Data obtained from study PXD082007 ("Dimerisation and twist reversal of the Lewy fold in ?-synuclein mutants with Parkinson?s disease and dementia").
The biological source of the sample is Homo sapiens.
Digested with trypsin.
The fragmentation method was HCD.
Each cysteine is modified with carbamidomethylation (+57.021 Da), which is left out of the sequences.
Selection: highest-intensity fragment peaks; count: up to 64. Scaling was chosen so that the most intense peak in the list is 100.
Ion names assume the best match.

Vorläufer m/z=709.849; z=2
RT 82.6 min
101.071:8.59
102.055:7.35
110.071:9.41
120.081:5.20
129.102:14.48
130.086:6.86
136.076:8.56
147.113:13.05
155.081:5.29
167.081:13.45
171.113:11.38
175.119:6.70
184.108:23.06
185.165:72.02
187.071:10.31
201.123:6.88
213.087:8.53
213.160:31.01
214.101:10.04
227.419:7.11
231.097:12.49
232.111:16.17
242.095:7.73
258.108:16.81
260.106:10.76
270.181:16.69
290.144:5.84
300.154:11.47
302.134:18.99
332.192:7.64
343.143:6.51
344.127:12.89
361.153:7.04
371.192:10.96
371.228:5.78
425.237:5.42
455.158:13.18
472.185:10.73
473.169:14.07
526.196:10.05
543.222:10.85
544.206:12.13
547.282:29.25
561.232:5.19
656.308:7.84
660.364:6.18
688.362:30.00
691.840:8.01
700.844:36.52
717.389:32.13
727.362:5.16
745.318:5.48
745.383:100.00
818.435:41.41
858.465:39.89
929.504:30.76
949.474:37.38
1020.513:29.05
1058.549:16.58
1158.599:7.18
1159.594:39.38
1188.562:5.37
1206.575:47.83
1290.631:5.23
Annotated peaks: 290.144: y2 +RD, 688.362: y6, 745.383: y7 +G, 858.465: y8 +I, 929.504: y9 +A, 1058.549: y10 +E, 1159.594: y11 +T, 1290.631: y12 +M, 260.106: b2 +QM, 361.153: b3 +T, 561.232: b5 +EA, 242.095: b2-H2O, 343.143: b3-H2O, 344.127: b3-NH3, 472.185: b4-H2O, 473.169: b4-NH3, 543.222: b5-H2O, 544.206: b5-NH3, 656.308: b6-H2O, 101.071: a1, 232.111: a2, 700.844: p-H2O²⁺, 155.081: int(GP), 171.113: int(IG), 213.087: int(TE-H2O), 231.097: int(TE), 302.134: int(TEA), 371.192: int(EAIG), 102.055: Imm-E
What it could be:
  QMTEAIGPSTIRD (near certain)
PTMs: none
Molecular formula: C58H99N17O22S
Calculated mass: 1417.6871 Da
Explained intensity: 47%
Cleavages seen: 8 of 12
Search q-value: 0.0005
Protein match: Major vault protein (MVP, Q14764)
Specificity: one end was not made by the enzyme
Order taken from the database: P8-I11, R12-D13